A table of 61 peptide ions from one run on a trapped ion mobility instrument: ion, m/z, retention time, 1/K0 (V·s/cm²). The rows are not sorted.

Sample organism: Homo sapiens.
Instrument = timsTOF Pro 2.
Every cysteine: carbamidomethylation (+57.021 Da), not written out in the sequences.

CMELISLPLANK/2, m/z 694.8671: 82.5 min, 1/K0 0.985
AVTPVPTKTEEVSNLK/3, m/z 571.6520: 48.0 min, 1/K0 0.880
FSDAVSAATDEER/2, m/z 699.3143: 45.4 min, 1/K0 1.007
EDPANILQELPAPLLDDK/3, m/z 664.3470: 100.2 min, 1/K0 0.907
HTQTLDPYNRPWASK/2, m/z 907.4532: 44.5 min, 1/K0 1.127
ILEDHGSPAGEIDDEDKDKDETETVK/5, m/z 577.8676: 45.2 min, 1/K0 0.911
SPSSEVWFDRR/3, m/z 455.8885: 48.9 min, 1/K0 0.811
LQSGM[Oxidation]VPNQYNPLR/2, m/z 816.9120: 57.5 min, 1/K0 1.071
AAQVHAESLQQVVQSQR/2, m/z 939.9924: 51.1 min, 1/K0 1.169
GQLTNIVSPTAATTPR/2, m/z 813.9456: 59.6 min, 1/K0 1.076
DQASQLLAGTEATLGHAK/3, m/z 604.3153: 69.6 min, 1/K0 0.948
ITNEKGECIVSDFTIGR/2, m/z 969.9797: 63.9 min, 1/K0 1.186
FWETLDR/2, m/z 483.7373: 58.4 min, 1/K0 0.858
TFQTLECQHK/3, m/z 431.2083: 33.4 min, 1/K0 0.767
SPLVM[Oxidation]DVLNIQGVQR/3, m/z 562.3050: 77.0 min, 1/K0 0.857
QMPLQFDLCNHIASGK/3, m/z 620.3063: 70.3 min, 1/K0 0.907
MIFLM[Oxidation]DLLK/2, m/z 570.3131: 91.7 min, 1/K0 0.918
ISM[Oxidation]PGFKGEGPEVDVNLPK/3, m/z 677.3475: 63.5 min, 1/K0 0.938
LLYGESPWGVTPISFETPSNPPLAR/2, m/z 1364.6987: 96.9 min, 1/K0 1.371
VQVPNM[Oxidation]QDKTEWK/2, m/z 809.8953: 39.9 min, 1/K0 1.064
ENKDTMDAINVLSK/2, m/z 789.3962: 58.2 min, 1/K0 1.066
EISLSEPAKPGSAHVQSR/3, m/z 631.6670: 39.3 min, 1/K0 0.884
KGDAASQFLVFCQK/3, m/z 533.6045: 63.0 min, 1/K0 0.844
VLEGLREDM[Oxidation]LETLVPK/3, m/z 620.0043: 76.3 min, 1/K0 0.906
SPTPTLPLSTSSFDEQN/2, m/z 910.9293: 79.7 min, 1/K0 1.120
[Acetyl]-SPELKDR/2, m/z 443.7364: 39.8 min, 1/K0 0.820
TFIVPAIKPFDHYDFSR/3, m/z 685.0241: 80.3 min, 1/K0 0.968
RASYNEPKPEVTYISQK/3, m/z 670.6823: 41.8 min, 1/K0 0.904
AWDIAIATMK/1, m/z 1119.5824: 73.8 min, 1/K0 1.418
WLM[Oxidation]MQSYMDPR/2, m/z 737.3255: 67.4 min, 1/K0 1.035
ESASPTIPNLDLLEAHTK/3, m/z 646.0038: 76.0 min, 1/K0 0.945
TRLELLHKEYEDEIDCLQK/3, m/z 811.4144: 63.3 min, 1/K0 0.977
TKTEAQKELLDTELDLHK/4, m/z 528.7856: 53.1 min, 1/K0 0.882
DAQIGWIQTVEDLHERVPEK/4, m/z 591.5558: 78.6 min, 1/K0 0.857
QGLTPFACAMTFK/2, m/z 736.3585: 78.8 min, 1/K0 1.054
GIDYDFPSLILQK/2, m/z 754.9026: 89.6 min, 1/K0 1.045
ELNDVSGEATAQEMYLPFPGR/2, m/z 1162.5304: 84.1 min, 1/K0 1.266
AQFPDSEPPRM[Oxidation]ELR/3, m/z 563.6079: 46.0 min, 1/K0 0.892
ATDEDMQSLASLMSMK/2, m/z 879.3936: 85.2 min, 1/K0 1.117
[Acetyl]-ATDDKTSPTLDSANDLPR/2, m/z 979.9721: 58.2 min, 1/K0 1.189
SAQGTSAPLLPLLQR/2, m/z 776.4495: 80.0 min, 1/K0 1.052
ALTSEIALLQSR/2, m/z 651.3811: 71.9 min, 1/K0 1.002
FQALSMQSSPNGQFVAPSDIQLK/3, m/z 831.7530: 82.0 min, 1/K0 0.985
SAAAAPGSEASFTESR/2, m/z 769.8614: 41.8 min, 1/K0 1.025
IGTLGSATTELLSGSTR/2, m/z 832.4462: 71.8 min, 1/K0 1.105
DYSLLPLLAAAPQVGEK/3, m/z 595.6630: 99.1 min, 1/K0 0.941
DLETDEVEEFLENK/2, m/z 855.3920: 88.0 min, 1/K0 1.093
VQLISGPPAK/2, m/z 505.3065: 48.7 min, 1/K0 0.871
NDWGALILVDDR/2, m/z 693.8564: 84.0 min, 1/K0 0.992
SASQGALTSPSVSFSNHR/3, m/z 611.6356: 48.9 min, 1/K0 0.926
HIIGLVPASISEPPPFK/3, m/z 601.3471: 78.7 min, 1/K0 0.925
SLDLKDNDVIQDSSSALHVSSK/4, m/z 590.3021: 65.0 min, 1/K0 0.903
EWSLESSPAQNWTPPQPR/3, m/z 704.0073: 75.3 min, 1/K0 0.942
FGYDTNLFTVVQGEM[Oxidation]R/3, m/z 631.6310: 84.3 min, 1/K0 0.915
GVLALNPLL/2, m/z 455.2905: 95.8 min, 1/K0 0.854
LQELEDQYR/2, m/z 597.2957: 44.3 min, 1/K0 0.927
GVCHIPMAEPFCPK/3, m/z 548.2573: 60.0 min, 1/K0 0.891
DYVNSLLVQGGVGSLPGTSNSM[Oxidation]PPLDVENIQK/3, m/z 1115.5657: 92.9 min, 1/K0 1.090
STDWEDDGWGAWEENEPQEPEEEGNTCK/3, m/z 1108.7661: 77.8 min, 1/K0 1.054
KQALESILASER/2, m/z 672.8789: 53.9 min, 1/K0 1.006
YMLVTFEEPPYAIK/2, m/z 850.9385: 85.9 min, 1/K0 1.131